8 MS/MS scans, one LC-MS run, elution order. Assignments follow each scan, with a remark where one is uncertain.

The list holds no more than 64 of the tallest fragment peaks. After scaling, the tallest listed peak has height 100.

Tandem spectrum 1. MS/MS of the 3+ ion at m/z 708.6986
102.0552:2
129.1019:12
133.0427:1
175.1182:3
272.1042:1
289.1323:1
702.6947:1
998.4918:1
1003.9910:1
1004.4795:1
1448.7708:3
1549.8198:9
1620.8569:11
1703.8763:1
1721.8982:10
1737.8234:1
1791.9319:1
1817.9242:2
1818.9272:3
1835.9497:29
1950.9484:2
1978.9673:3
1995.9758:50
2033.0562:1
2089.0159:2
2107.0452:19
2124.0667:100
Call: KC(+57.02)NTATC(+57.02)ATQRLANFLVR (90%)
Bonds covered: 8 of 17
Residues the ladder does not order: C7-F15, L16-V17
Assignments:
102.0552:2 n/a
129.1019:12 n/a
133.0427:1 imm C(cam)
175.1182:3 y1
272.1042:1 b2-NH3
289.1323:1 b2
702.6947:1 parent-H2O^3
998.4918:1 y17^2
1003.9910:1 n/a
1004.4795:1 n/a
1448.7708:3 y12
1549.8198:9 y13
1620.8569:11 y14
1703.8763:1 n/a
1721.8982:10 y15
1737.8234:1 b15
1791.9319:1 n/a
1817.9242:2 y16-H2O
1818.9272:3 y16-NH3
1835.9497:29 y16
1950.9484:2 n/a
1978.9673:3 n/a
1995.9758:50 y17
2033.0562:1 n/a
2089.0159:2 n/a
2107.0452:19 n/a
2124.0667:100 parent

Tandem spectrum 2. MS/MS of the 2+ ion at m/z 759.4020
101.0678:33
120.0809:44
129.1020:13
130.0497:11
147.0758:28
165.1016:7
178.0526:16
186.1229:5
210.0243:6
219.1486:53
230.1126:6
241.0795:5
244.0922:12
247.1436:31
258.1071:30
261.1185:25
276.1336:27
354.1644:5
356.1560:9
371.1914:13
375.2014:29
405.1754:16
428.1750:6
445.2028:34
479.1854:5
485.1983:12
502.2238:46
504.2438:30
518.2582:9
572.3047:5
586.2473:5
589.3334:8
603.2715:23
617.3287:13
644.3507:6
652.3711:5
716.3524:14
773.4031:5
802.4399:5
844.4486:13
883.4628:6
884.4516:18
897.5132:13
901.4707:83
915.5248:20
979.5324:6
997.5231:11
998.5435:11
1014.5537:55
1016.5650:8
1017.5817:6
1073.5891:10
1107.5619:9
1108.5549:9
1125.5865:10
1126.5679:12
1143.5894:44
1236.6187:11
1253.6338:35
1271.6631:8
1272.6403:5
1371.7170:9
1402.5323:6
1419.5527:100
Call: VFQELGKLTGPSNQ (99%)
Bonds covered: 11 of 13
Residues the ladder does not order: V1-F2, P11-S12
Assignments:
101.0678:33 n/a
120.0809:44 imm F
129.1020:13 n/a
130.0497:11 y1-NH3
147.0758:28 y1
165.1016:7 n/a
178.0526:16 n/a
186.1229:5 internal GK
210.0243:6 n/a
219.1486:53 a2
230.1126:6 internal QE-CO
241.0795:5 n/a
244.0922:12 y2-NH3
247.1436:31 b2
258.1071:30 internal QE
261.1185:25 y2
276.1336:27 internal FQ
354.1644:5 n/a
356.1560:9 internal GPSN
371.1914:13 internal QEL
375.2014:29 b3
405.1754:16 internal FQE
428.1750:6 y4-NH3
445.2028:34 y4
479.1854:5 n/a
485.1983:12 y5-NH3
502.2238:46 y5
504.2438:30 b4
518.2582:9 internal FQEL
572.3047:5 y11^2
586.2473:5 y6-NH3
589.3334:8 a5
603.2715:23 y6
617.3287:13 b5
644.3507:6 n/a
652.3711:5 n/a
716.3524:14 y7
773.4031:5 n/a
802.4399:5 b7
844.4486:13 y8
883.4628:6 y9-H2O
884.4516:18 y9-NH3
897.5132:13 b8-H2O
901.4707:83 y9
915.5248:20 b8
979.5324:6 n/a
997.5231:11 y10-NH3
998.5435:11 n/a
1014.5537:55 y10
1016.5650:8 b9
1017.5817:6 n/a
1073.5891:10 b10
1107.5619:9 n/a
1108.5549:9 n/a
1125.5865:10 y11-H2O
1126.5679:12 y11-NH3
1143.5894:44 y11
1236.6187:11 n/a
1253.6338:35 y12-H2O
1271.6631:8 y12
1272.6403:5 n/a
1371.7170:9 b13
1402.5323:6 n/a
1419.5527:100 n/a

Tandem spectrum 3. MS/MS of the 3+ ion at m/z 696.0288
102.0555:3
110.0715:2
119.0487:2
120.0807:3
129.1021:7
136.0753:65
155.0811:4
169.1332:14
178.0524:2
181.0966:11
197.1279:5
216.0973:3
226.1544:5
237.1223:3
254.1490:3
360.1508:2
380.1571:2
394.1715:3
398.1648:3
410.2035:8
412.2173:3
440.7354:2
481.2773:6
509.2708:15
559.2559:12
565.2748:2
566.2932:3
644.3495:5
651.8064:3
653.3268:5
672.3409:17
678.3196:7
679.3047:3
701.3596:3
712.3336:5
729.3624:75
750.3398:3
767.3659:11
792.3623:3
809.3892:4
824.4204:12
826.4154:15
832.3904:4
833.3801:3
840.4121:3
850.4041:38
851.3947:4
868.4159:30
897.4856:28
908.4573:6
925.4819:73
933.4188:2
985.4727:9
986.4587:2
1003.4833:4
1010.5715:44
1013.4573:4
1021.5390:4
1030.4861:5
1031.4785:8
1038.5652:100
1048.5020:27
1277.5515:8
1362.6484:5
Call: RSSNNLGPVLPPTNVGSNTY-(-0.98) (80%); else RSSNNLGPVLPTPNVGSNTY-(-0.98) (10%)
The peaks leave doubt about the order of one residue pair.
Assignments for the first candidate:
102.0555:3 n/a
110.0715:2 n/a
119.0487:2 n/a
120.0807:3 n/a
129.1021:7 n/a
136.0753:65 imm Y
155.0811:4 internal GP
169.1332:14 internal PV-CO
178.0524:2 n/a
181.0966:11 y1
197.1279:5 internal PV
216.0973:3 internal TN
226.1544:5 n/a
237.1223:3 n/a
254.1490:3 internal GPV
360.1508:2 internal GSNT
380.1571:2 n/a
394.1715:3 n/a
398.1648:3 n/a
410.2035:8 internal PPTN
412.2173:3 internal PTNV
440.7354:2 n/a
481.2773:6 n/a
509.2708:15 internal PPTNV
559.2559:12 b5
565.2748:2 n/a
566.2932:3 internal PPTNVG
644.3495:5 a6
651.8064:3 n/a
653.3268:5 n/a
672.3409:17 b6
678.3196:7 n/a
679.3047:3 n/a
701.3596:3 n/a
712.3336:5 b7-NH3
729.3624:75 b7
750.3398:3 n/a
767.3659:11 n/a
792.3623:3 n/a
809.3892:4 b8-NH3
824.4204:12 n/a
826.4154:15 b8
832.3904:4 n/a
833.3801:3 n/a
840.4121:3 n/a
850.4041:38 n/a
851.3947:4 n/a
868.4159:30 n/a
897.4856:28 a9
908.4573:6 b9-NH3
925.4819:73 b9
933.4188:2 n/a
985.4727:9 n/a
986.4587:2 n/a
1003.4833:4 n/a
1010.5715:44 a10
1013.4573:4 n/a
1021.5390:4 b10-NH3
1030.4861:5 y10-H2O
1031.4785:8 y10-NH3
1038.5652:100 b10
1048.5020:27 y10
1277.5515:8 n/a
1362.6484:5 n/a

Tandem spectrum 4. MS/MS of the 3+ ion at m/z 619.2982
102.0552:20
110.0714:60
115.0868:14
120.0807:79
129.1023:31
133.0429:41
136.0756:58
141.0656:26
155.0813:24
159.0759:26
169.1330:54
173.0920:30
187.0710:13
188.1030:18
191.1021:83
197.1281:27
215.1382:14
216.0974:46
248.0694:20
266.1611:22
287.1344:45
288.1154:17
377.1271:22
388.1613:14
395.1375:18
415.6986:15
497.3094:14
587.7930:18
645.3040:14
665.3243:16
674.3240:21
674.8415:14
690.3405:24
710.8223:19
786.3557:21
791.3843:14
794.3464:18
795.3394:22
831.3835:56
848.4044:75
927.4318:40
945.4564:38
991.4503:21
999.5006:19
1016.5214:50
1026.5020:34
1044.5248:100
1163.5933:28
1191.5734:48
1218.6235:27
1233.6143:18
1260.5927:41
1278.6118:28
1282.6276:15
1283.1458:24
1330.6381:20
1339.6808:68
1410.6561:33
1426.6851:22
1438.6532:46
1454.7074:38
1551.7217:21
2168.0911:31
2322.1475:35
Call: HKFYNTGPVFSC(+57.02)LNTA (99%)
Bonds covered: 8 of 15
Residues the ladder does not order: H1-K2, F3-N5, F10-C12, L13-N14, T15-A16
Assignments:
102.0552:20 n/a
110.0714:60 imm H
115.0868:14 n/a
120.0807:79 imm F
129.1023:31 n/a
133.0429:41 imm C(cam)
136.0756:58 imm Y
141.0656:26 internal TG-H2O
155.0813:24 internal GP
159.0759:26 internal TG
169.1330:54 internal PV-CO
173.0920:30 y2-H2O
187.0710:13 n/a
188.1030:18 internal NT-CO
191.1021:83 y2
197.1281:27 internal PV
215.1382:14 n/a
216.0974:46 internal NT
248.0694:20 internal SC(+57.02)
266.1611:22 b2
287.1344:45 y3-H2O
288.1154:17 y3-NH3
377.1271:22 internal FSC(+57.02)-H2O
388.1613:14 internal C(+57.02)LN
395.1375:18 internal FSC(+57.02)
415.6986:15 b7-H2O^2
497.3094:14 n/a
587.7930:18 b10-NH3^2
645.3040:14 n/a
665.3243:16 n/a
674.3240:21 n/a
674.8415:14 n/a
690.3405:24 b5
710.8223:19 b12-H2O^2
786.3557:21 n/a
791.3843:14 b6
794.3464:18 y7-H2O
795.3394:22 y7-NH3
831.3835:56 b7-NH3
848.4044:75 b7
927.4318:40 n/a
945.4564:38 b8
991.4503:21 y9-NH3
999.5006:19 n/a
1016.5214:50 n/a
1026.5020:34 n/a
1044.5248:100 b9
1163.5933:28 n/a
1191.5734:48 n/a
1218.6235:27 n/a
1233.6143:18 n/a
1260.5927:41 n/a
1278.6118:28 n/a
1282.6276:15 n/a
1283.1458:24 n/a
1330.6381:20 n/a
1339.6808:68 n/a
1410.6561:33 a12
1426.6851:22 n/a
1438.6532:46 b12
1454.7074:38 n/a
1551.7217:21 n/a
2168.0911:31 n/a
2322.1475:35 n/a

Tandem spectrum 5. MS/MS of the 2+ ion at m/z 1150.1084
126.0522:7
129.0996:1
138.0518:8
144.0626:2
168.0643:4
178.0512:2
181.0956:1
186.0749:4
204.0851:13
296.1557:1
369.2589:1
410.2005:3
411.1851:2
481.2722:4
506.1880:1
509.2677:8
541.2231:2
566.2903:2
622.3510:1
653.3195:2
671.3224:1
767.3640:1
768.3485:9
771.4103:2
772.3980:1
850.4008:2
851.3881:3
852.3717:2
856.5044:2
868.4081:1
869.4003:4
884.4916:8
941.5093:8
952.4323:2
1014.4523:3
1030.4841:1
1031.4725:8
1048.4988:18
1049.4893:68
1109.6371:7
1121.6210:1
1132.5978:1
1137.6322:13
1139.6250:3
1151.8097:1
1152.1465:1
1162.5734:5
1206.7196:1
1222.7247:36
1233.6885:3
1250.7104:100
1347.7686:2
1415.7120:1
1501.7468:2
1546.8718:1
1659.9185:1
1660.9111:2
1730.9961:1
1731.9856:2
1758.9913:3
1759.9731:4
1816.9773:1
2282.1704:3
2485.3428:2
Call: LVRSSNNLGPVLPPTNVGSNTY (90%)
Bonds covered: 9 of 21
Residues the ladder does not order: L1-R3, S4-N7, P10-V11, P14-N16, G18-Y22
Assignments:
126.0522:7 n/a
129.0996:1 n/a
138.0518:8 n/a
144.0626:2 n/a
168.0643:4 n/a
178.0512:2 n/a
181.0956:1 n/a
186.0749:4 n/a
204.0851:13 n/a
296.1557:1 n/a
369.2589:1 b3
410.2005:3 internal PPTN
411.1851:2 n/a
481.2722:4 n/a
506.1880:1 n/a
509.2677:8 internal PPTNV
541.2231:2 y5
566.2903:2 internal PPTNVG
622.3510:1 n/a
653.3195:2 n/a
671.3224:1 n/a
767.3640:1 n/a
768.3485:9 n/a
771.4103:2 b7
772.3980:1 n/a
850.4008:2 n/a
851.3881:3 n/a
852.3717:2 n/a
856.5044:2 n/a
868.4081:1 n/a
869.4003:4 n/a
884.4916:8 b8
941.5093:8 b9
952.4323:2 y9
1014.4523:3 n/a
1030.4841:1 n/a
1031.4725:8 y10-H2O
1048.4988:18 n/a
1049.4893:68 y10
1109.6371:7 a11
1121.6210:1 n/a
1132.5978:1 n/a
1137.6322:13 b11
1139.6250:3 n/a
1151.8097:1 n/a
1152.1465:1 n/a
1162.5734:5 y11
1206.7196:1 n/a
1222.7247:36 a12
1233.6885:3 b12-NH3
1250.7104:100 b12
1347.7686:2 b13
1415.7120:1 y14
1501.7468:2 n/a
1546.8718:1 n/a
1659.9185:1 b16
1660.9111:2 b16 isotope
1730.9961:1 n/a
1731.9856:2 n/a
1758.9913:3 b17
1759.9731:4 n/a
1816.9773:1 n/a
2282.1704:3 n/a
2485.3428:2 n/a

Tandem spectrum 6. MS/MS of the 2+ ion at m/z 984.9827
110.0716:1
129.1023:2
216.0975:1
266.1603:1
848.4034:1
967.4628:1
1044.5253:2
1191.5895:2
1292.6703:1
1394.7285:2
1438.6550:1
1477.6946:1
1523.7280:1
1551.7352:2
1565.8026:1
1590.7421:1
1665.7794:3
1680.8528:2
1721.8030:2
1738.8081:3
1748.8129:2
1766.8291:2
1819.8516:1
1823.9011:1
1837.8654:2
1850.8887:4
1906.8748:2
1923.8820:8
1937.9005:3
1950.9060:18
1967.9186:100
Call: HKFYNTGPVFSC(+57.02)LNTAL (90%)
Bonds covered: 9 of 16
Residues the ladder does not order: H1-K2, F3-G7, P8-V9, S11-C12
Assignments:
110.0716:1 imm H
129.1023:2 n/a
216.0975:1 n/a
266.1603:1 b2
848.4034:1 b7
967.4628:1 n/a
1044.5253:2 b9
1191.5895:2 b10
1292.6703:1 n/a
1394.7285:2 n/a
1438.6550:1 b12
1477.6946:1 n/a
1523.7280:1 n/a
1551.7352:2 b13
1565.8026:1 n/a
1590.7421:1 n/a
1665.7794:3 b14
1680.8528:2 n/a
1721.8030:2 n/a
1738.8081:3 n/a
1748.8129:2 b15-H2O
1766.8291:2 b15
1819.8516:1 b16-H2O
1823.9011:1 n/a
1837.8654:2 b16
1850.8887:4 n/a
1906.8748:2 n/a
1923.8820:8 n/a
1937.9005:3 n/a
1950.9060:18 n/a
1967.9186:100 n/a

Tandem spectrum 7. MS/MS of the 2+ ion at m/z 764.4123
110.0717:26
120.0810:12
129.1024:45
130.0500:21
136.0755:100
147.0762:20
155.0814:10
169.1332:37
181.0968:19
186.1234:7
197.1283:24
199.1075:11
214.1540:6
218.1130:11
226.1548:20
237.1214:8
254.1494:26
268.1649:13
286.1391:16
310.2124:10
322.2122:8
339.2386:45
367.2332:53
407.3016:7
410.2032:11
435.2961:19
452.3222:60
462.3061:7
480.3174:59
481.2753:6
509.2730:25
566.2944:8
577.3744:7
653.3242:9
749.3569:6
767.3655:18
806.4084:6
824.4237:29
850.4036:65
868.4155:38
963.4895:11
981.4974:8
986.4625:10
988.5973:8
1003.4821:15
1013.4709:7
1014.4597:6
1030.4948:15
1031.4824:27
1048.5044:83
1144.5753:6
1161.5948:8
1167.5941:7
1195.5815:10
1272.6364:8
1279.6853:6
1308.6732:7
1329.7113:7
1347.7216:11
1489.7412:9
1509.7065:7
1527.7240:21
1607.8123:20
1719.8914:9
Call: LGPVLPPTNVGSNTY-(-0.98) (90%)
Bonds covered: 5 of 14
Residues the ladder does not order: L1-P3, P7-T14
Assignments:
110.0717:26 n/a
120.0810:12 n/a
129.1024:45 n/a
130.0500:21 n/a
136.0755:100 imm Y
147.0762:20 n/a
155.0814:10 n/a
169.1332:37 n/a
181.0968:19 y1
186.1234:7 n/a
197.1283:24 n/a
199.1075:11 n/a
214.1540:6 n/a
218.1130:11 n/a
226.1548:20 n/a
237.1214:8 n/a
254.1494:26 internal GPV
268.1649:13 b3
286.1391:16 n/a
310.2124:10 internal PVL
322.2122:8 n/a
339.2386:45 a4
367.2332:53 b4
407.3016:7 n/a
410.2032:11 internal PPTN
435.2961:19 n/a
452.3222:60 a5
462.3061:7 b5-H2O
480.3174:59 b5
481.2753:6 n/a
509.2730:25 internal PPTNV
566.2944:8 internal PPTNVG
577.3744:7 b6
653.3242:9 n/a
749.3569:6 n/a
767.3655:18 n/a
806.4084:6 n/a
824.4237:29 n/a
850.4036:65 n/a
868.4155:38 n/a
963.4895:11 n/a
981.4974:8 n/a
986.4625:10 n/a
988.5973:8 n/a
1003.4821:15 n/a
1013.4709:7 n/a
1014.4597:6 n/a
1030.4948:15 y10-H2O
1031.4824:27 y10-NH3
1048.5044:83 y10
1144.5753:6 n/a
1161.5948:8 y11
1167.5941:7 n/a
1195.5815:10 n/a
1272.6364:8 n/a
1279.6853:6 n/a
1308.6732:7 n/a
1329.7113:7 b14-H2O
1347.7216:11 b14
1489.7412:9 n/a
1509.7065:7 n/a
1527.7240:21 n/a
1607.8123:20 n/a
1719.8914:9 n/a

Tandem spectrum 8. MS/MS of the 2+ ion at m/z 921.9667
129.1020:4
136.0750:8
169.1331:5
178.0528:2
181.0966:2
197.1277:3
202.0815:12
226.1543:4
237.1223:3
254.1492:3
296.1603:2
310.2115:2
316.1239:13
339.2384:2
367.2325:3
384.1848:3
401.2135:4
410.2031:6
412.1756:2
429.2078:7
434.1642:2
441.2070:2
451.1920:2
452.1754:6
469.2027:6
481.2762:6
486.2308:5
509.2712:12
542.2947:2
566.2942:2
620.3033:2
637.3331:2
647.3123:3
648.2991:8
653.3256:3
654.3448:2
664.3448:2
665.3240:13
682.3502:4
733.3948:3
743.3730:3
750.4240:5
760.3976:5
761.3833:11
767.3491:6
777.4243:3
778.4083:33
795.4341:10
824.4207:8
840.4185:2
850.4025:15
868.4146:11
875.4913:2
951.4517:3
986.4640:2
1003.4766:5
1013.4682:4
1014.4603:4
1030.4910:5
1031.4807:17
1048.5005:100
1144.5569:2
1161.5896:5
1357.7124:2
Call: SNNLGPVLPPTNVGSNTY-(-0.98) (90%)
Bonds covered: 8 of 17
Residues the ladder does not order: S1-N2, P6-V7, P10-T17
Assignments:
129.1020:4 n/a
136.0750:8 imm Y
169.1331:5 internal PV-CO
178.0528:2 n/a
181.0966:2 y1
197.1277:3 internal PV
202.0815:12 b2
226.1543:4 n/a
237.1223:3 n/a
254.1492:3 internal GPV
296.1603:2 internal PPT
310.2115:2 internal PVL
316.1239:13 b3
339.2384:2 n/a
367.2325:3 internal LGPV
384.1848:3 n/a
401.2135:4 a4
410.2031:6 internal PPTN
412.1756:2 n/a
429.2078:7 b4
434.1642:2 n/a
441.2070:2 n/a
451.1920:2 n/a
452.1754:6 n/a
469.2027:6 b5-NH3
481.2762:6 n/a
486.2308:5 b5
509.2712:12 internal PPTNV
542.2947:2 n/a
566.2942:2 internal PPTNVG
620.3033:2 n/a
637.3331:2 n/a
647.3123:3 n/a
648.2991:8 n/a
653.3256:3 n/a
654.3448:2 n/a
664.3448:2 b7-H2O
665.3240:13 b7-NH3
682.3502:4 b7
733.3948:3 n/a
743.3730:3 n/a
750.4240:5 n/a
760.3976:5 n/a
761.3833:11 n/a
767.3491:6 n/a
777.4243:3 b8-H2O
778.4083:33 b8-NH3
795.4341:10 b8
824.4207:8 n/a
840.4185:2 n/a
850.4025:15 n/a
868.4146:11 n/a
875.4913:2 n/a
951.4517:3 y9
986.4640:2 n/a
1003.4766:5 n/a
1013.4682:4 n/a
1014.4603:4 n/a
1030.4910:5 y10-H2O
1031.4807:17 y10-NH3
1048.5005:100 y10
1144.5569:2 y11-NH3
1161.5896:5 y11
1357.7124:2 y13

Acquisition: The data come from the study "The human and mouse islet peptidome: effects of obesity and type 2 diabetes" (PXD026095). Species listed for the study: Homo sapiens and Mus musculus. These are peptides measured without any protease digest. Data were collected on Q Exactive.